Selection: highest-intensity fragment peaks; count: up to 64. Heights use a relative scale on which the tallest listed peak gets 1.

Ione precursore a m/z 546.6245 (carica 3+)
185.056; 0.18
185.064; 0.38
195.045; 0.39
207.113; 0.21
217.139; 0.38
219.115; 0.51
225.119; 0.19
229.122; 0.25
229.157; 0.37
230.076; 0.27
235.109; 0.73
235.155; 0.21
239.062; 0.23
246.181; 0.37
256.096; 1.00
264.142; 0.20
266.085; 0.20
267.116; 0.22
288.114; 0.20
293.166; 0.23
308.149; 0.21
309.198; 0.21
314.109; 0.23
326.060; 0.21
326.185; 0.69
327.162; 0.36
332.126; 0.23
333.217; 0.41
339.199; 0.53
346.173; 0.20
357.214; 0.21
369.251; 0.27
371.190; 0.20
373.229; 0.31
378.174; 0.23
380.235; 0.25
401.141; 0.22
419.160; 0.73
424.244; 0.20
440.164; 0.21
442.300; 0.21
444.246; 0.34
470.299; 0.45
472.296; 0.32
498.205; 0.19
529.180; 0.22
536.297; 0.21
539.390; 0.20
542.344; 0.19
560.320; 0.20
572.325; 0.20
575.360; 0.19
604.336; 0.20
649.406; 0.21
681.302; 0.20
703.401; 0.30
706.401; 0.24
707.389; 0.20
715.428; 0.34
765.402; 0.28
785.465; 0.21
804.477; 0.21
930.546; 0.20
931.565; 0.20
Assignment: DNAYMIKVELQSKV, probability 0.90
Error: +1.4 ppm
Matched intensity: 12%
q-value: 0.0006
Neutral mass: 1636.852 Da
Peak labels: {"y3": 333.22, "y2-NH3": 229.16, "y2": 246.18, "y4-NH3": 444.25, "y6": 703.40, "b2": 230.08, "y8": 930.55}

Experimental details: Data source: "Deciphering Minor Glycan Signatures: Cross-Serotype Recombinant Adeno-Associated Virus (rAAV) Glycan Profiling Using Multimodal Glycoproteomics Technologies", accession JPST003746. rAAV preparations enriched with Urtica dioica lectin at protein level, optionally Asp-N digested and glycopeptides re-enriched with UDA; LC-MS/MS on timsTOF fleX for glycopeptide identification. Sample conditions: organism: adeno-associated virus (recombinant vector); strain: AAV serotype 5; material: purified recombinant AAV vector preparation. The sample was digested using Asp-N. Mass spectrometer: timsTOF fleX MALDI-2.